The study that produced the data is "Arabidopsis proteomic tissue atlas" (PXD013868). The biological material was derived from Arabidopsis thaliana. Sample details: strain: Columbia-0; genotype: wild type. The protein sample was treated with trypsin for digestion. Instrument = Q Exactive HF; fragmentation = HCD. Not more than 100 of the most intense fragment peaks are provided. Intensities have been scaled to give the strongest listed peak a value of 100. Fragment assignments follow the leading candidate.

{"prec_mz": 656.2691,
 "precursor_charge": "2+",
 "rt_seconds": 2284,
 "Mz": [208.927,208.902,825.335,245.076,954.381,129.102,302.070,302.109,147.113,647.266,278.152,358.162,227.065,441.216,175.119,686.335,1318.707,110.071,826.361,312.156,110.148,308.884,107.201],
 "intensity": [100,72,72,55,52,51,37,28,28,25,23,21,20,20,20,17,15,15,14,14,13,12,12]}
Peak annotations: y1 +K 147.11, y2 +M 278.15, y3 +Y 441.22, y6 +C[Carbamidomethyl]SH 825.34, y7 +E 954.38, b2 +ED 245.08, b3 +L 358.16, y1-H2O 129.10, b2-H2O 227.07, precursor-H2O 2+ 647.27, Imm-H 110.07
Candidate sequences:
* EDLEC[Carbamidomethyl]SHYMK (confidence 0.99)
Modified residues: carbamidomethylation on C5
Calculated mass: 1310.5271 Da
Error: -2.6 ppm
Observed mass: 1310.524 Da